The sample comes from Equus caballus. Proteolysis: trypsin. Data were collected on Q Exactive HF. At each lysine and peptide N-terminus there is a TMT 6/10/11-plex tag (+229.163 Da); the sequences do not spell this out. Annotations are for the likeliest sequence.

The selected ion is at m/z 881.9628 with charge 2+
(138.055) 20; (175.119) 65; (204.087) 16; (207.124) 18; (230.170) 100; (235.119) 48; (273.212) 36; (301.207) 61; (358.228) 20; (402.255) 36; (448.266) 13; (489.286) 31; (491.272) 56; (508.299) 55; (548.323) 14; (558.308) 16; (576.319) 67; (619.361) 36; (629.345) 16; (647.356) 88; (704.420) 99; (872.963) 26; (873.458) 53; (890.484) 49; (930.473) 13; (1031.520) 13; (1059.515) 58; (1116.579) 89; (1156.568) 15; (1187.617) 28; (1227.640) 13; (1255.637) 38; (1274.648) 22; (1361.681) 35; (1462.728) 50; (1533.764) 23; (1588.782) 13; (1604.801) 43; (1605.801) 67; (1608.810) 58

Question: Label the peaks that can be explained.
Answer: 175.119 is y1 | 508.299 is y4 | 704.420 is y6 | 890.484 is y8 | 1116.579 is y10 | 1187.617 is y11 | 1274.648 is y12 | 1361.681 is y13 | 1462.728 is y14 | 301.207 is b1 | 402.255 is b2 | 489.286 is b3 | 576.319 is b4 | 647.356 is b5 | 873.458 is b7 | 930.473 is b8 | 1059.515 is b9 | 1156.568 is b10 | 1255.637 is b11 | 491.272 is y4-NH3 | 558.308 is b4-H2O | 629.345 is b5-H2O | 273.212 is a1 | 548.323 is a4 | 619.361 is a5 | 1031.520 is a9 | 1227.640 is a11 | 872.963 is parent-H2O++ | 207.124 is internal PH-CO | 235.119 is internal PH | 230.170 is whole tag

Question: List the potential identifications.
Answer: ATSSAPEGEPVPHVR
Probability: 0.99
Other contenders: none

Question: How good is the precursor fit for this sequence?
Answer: Calculated m/z: 881.9679; error: -5.8 ppm.

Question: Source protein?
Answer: Apoptosis-inducing factor 1, mitochondrial (AIFM1, F6WXF6), residues 113 to 127.

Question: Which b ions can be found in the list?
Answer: b1, b2, b3, b4, b5, b7, b8, b9, b10 and b11.